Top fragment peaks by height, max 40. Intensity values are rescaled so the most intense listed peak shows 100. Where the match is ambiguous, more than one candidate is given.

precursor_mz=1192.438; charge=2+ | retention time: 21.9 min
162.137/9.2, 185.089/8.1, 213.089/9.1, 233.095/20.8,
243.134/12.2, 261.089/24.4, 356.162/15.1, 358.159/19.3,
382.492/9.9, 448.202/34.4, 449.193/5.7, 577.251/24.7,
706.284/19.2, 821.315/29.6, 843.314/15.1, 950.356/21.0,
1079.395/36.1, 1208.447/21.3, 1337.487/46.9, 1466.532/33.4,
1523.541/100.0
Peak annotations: 448.202 y4; 577.251 y5; 706.284 y6; 821.315 y7; 950.356 y8; 1079.395 y9; 1208.447 y10; 1337.487 y11; 1466.532 y12; 1523.541 y13; 261.089 b2; 356.162 b3-H2O; 843.314 b7-H2O; 233.095 a2; 243.134 LE internal; 358.159 LED internal
Putative IDs:
1) EMLEDNEGEEEEEDEEGDEK 0.99
Elemental formula: C92H138N22O50S
Matched intensity: 92%
Cleavages seen: 11 of 19
Residues whose order the peaks leave open: E1-M2, L3-E7, G17-K20

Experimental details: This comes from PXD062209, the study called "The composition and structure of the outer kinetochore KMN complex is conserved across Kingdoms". The sample was sourced from Arabidopsis thaliana. Recorded for this sample: material: cell suspension culture; extract: GSrhino affinity purification, on-bead digest. enzyme=trypsin. Which instrument? Q Exactive.